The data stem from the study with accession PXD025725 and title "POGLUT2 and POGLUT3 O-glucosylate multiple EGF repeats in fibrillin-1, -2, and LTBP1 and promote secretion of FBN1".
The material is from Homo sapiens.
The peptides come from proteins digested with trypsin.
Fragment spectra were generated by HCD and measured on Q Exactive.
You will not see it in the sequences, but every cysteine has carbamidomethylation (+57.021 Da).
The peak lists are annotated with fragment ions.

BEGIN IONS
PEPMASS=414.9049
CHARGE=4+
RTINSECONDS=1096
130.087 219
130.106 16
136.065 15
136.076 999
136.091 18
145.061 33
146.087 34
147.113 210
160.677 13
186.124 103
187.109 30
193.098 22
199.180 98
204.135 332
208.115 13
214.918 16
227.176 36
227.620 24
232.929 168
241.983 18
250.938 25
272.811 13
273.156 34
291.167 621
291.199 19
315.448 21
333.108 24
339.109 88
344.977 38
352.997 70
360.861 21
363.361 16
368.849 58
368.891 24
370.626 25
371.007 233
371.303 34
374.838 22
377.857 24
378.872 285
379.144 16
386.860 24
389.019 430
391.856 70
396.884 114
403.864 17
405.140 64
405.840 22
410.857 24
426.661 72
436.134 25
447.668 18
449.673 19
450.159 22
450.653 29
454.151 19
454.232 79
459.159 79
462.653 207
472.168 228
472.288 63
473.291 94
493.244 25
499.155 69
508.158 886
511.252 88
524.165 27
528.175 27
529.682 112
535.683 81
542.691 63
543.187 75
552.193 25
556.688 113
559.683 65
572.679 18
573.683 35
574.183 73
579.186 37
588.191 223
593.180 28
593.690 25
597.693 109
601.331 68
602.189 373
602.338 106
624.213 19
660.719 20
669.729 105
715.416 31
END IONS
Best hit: no reliable match
Neutral mass: 1655.590 Da